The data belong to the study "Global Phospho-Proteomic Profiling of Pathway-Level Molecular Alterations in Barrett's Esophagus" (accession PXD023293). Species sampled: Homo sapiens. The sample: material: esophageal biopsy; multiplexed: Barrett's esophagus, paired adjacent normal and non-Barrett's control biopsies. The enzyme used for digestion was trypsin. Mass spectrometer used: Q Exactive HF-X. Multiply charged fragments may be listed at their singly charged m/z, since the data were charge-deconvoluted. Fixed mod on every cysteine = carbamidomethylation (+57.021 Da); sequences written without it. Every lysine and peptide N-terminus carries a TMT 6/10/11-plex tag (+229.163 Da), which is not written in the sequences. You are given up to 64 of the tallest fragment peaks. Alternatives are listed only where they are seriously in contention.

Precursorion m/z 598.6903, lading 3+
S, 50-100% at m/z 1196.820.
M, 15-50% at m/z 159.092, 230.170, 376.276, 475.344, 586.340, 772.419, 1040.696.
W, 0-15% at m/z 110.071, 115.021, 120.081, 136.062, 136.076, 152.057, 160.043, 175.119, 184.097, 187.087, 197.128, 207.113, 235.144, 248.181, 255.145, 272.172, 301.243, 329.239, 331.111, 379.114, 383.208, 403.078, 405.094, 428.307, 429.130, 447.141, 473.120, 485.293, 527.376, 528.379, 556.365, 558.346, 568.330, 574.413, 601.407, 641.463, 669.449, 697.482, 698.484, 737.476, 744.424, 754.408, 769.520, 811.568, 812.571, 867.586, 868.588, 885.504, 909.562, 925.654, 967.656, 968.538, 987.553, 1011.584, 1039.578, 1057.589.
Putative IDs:
1. APSTWLTAYVVK (prob. 99%)
PTMs: only the fixed ones; Theoretical neutral mass: 1793.0493 Da; Precursor mass error: -0.1 ppm; Bond coverage: 8 of 11; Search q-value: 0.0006; Source protein: Complement C3 (C3, P01024); Position in protein: 1073-1084; Protein's organism: Homo sapiens
Peak labels: 376.276: y1 | 475.344: y2 | 574.413: y3 | 737.476: y4 | 909.562: y6 | 485.293: b3 | 586.340: b4 | 772.419: b5 | 885.504: b6 | 1057.589: b8 | 568.330: b4-18 | 754.408: b5-18 | 968.538: b7-18 | 1039.578: b8-18 | 558.346: a4 | 744.424: a5 | 136.076: immonium Y | 159.092: immonium W | 230.170: tag ion